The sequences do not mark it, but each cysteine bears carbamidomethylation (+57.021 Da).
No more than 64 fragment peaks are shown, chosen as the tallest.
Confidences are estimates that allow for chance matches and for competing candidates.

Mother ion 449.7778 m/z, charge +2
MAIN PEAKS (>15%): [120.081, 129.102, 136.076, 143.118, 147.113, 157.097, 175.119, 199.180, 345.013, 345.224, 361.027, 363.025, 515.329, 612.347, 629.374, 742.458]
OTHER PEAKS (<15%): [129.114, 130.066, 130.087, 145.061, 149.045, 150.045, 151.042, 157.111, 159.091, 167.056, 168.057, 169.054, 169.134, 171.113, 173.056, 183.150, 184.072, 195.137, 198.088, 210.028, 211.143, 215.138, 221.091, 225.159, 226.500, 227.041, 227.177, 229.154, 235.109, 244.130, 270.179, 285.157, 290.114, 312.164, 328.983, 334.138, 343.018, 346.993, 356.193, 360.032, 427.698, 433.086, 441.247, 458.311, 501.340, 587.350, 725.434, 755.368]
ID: (carb)-LLNGLAVR, fairly high
Modifications: carbamylation on the N-terminus; Chemical formula: C39H71N13O11; Calculated mass: 897.5396 Da; Explained intensity: 39%
Identified fragments: 129.102 a1 | 629.374 y6 | 157.097 b1 | 742.458 y7 | 175.119 y1 | 515.329 y5 | 345.224 y3 | 612.347 y6-NH3 | 725.434 y7-NH3 | 441.247 b4 | 458.311 y4 | 270.179 b2 | 285.157 internal LNG | 129.114 immonium R | 356.193 internal NGLA

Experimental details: This one is from Sporothrix sp. EVs lyophilized, bead-lysed in 8 M urea, reduced (DTT), alkylated (iodoacetamide), trypsin-digested, stage-tip desalted; nanoLC C18 90-min gradient on Orbitrap Exploris 480, DDA with HCD. Enzyme used for proteolysis: trypsin. Fragmentation by HCD; spectra measured on Orbitrap Exploris 480.